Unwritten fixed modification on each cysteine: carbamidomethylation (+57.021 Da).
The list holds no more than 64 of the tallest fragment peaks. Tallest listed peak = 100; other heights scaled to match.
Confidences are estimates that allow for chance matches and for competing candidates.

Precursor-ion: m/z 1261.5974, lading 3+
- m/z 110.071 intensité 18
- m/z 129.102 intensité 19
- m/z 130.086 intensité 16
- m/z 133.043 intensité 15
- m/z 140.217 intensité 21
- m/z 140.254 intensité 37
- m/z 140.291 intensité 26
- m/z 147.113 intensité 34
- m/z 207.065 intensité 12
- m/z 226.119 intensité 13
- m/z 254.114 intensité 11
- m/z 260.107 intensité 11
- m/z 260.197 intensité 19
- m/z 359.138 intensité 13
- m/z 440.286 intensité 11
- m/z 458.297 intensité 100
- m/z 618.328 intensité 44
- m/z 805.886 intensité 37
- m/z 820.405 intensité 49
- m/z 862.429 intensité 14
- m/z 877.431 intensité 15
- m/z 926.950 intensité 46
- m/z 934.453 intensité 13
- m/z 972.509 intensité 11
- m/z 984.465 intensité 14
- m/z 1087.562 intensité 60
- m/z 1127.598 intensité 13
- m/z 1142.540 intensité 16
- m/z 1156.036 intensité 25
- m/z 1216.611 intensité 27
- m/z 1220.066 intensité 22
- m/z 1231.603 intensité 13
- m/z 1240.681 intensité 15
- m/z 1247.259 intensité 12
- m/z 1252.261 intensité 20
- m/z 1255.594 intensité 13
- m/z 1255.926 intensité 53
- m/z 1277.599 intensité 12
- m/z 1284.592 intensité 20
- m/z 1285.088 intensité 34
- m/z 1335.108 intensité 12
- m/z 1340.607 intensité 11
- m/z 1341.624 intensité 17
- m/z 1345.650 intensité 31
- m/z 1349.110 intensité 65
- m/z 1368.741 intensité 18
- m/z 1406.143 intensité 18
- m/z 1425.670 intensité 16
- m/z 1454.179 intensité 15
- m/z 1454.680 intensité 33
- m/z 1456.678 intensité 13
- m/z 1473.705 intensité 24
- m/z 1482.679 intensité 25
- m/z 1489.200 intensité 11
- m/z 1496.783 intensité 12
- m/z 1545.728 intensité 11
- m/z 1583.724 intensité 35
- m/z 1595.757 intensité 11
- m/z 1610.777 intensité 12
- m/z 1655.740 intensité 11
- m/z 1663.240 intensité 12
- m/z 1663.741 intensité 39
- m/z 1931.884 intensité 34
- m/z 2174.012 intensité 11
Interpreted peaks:
110.071 → imm. H
129.102 → y1-H2O
130.086 → y1-NH3
133.043 → imm. C(cam)
147.113 → y1
226.119 → a2
254.114 → b2
260.107 → internal CV
260.197 → y2
359.138 → internal CPT
440.286 → y4-H2O
458.297 → y4
618.328 → y5
805.886 → y13++
820.405 → b7
862.429 → y14++
877.431 → y7
926.950 → y15++
972.509 → y8-H2O
1087.562 → y9
1127.598 → b10
1216.611 → y10
1240.681 → b11
1255.594 → precursor-H2O+++
1255.926 → precursor-NH3+++
1345.650 → y11
1368.741 → b12
1456.678 → y12-NH3
1473.705 → y12
1496.783 → b13
1610.777 → y13
1663.240 → b27++
1663.741 → b27++ isotope
Proposed peptides:
1. (+27.99)-PQGPQQRPPLLQQCCNELHQEEPLCVCPTLK: low, 40%
Precursor neutral mass: 3781.770 Da

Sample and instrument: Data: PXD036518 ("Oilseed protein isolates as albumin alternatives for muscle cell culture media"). Recorded for this sample: organism: Brassica napus; material: rapeseed protein isolate; extract: alkaline extraction, acid precipitation, soluble at pH 7.2, ultrafiltration 3 kDa. Enzymatic digestion was performed using trypsin. Instrument: Orbitrap Exploris 480, HCD.